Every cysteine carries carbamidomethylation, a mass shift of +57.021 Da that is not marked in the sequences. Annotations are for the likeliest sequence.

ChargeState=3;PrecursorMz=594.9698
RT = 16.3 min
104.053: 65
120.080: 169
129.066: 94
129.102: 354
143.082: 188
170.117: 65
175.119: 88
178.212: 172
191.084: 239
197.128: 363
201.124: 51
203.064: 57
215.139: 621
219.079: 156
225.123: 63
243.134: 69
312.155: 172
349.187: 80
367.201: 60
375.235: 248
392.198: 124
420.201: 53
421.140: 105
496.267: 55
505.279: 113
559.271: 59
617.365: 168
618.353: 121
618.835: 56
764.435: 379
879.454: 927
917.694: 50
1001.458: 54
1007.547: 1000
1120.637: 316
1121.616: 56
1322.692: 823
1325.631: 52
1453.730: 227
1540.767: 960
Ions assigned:
- y1 +R, 175.119
- y3 +SI, 375.235
- y5 +LE, 617.365
- y6 +F, 764.435
- y7 +D, 879.454
- y8 +K, 1007.547
- y9 +L, 1120.637
- y11 +SD, 1322.692
- y12 +M, 1453.730
- y13 +S, 1540.767
- b2 +EI, 243.134
- b2-H2O, 225.123
- b3-H2O, 312.155
- b9-H2O, 1001.458
- a2, 215.139
- int(SM-CO), 191.084
- int(IS), 201.124
- int(SD), 203.064
- int(SM), 219.079
- int(SMSD), 421.140
- Imm-M, 104.053
- Imm-F, 120.080
Putative IDs:
  EISMSDLKDFLESIR, near certain
Error: +0.3 ppm | Explained intensity: 77% | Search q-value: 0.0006 | Neutral mass: 1781.888 Da | Order not shown by the fragments: E1-I2, S5-D6, L11-E12, S13-I14

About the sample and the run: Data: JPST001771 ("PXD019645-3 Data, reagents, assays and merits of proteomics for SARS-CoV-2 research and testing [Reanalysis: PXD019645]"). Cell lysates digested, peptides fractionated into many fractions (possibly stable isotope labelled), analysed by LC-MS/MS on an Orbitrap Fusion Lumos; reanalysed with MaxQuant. Sample conditions: material: cells. The protein sample was treated with trypsin for digestion. Acquisition instrument: Orbitrap Fusion Lumos.